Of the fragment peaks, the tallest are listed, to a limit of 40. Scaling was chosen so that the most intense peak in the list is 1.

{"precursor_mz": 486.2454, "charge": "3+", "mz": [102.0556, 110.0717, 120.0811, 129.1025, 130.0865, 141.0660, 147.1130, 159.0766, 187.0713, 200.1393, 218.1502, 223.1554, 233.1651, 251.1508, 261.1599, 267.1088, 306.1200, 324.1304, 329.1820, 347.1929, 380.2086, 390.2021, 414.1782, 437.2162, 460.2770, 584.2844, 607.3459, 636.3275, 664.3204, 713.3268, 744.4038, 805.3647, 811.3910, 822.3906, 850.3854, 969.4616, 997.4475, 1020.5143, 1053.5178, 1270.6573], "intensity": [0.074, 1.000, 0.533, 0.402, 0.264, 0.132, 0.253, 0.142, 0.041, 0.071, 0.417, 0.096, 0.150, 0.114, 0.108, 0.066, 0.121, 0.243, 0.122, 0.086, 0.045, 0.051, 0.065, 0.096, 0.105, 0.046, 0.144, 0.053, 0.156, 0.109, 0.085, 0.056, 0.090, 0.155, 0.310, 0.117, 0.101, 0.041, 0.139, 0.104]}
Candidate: GEHLFEHFIEAK 99%
Mods: none | Chemical formula: C68H97N17O19 | Precursor error: -0.2 ppm | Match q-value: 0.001 | Source protein: Glutamine synthetase (glnA, P12425) | Protein positions: 410-421 | Specificity: one end was not made by the enzyme | Order not fixed by the main ion series: G1-E2
Annotation: imm(E) (102.06); imm(H) (110.07); imm(F) (120.08); y1-H2O (129.10); y1-NH3 (130.09); y1 (147.11); a2 (159.08); b2 (187.07); y2-H2O (200.14); y2 (218.15); internal HL-CO (223.16); internal LF-CO (233.17); internal HL (251.15); internal LF (261.16); internal EH (267.11); b3-H2O (306.12); b3 (324.13); y3-H2O (329.18); y3 (347.19); internal LFE (390.20); internal FEH (414.18); b4 (437.22); y4 (460.28); b5 (584.28); y5 (607.35); b6 (713.33); y6 (744.40); a7 (822.39); b7 (850.39); a8 (969.46); b8 (997.45); y8 (1020.51); y10 (1270.66)

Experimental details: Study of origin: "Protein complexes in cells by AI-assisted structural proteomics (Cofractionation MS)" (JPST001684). Taxonomy: Bacillus subtilis subsp. subtilis str. 168. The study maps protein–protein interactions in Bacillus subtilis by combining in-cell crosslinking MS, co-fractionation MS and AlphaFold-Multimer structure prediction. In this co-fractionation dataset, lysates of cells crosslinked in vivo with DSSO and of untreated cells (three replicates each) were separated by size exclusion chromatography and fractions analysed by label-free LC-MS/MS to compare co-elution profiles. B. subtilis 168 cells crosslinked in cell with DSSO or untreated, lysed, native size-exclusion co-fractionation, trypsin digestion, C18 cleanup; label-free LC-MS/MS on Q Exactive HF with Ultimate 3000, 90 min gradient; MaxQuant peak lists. Experimental condition: strain: 168. Digestion enzyme: trypsin.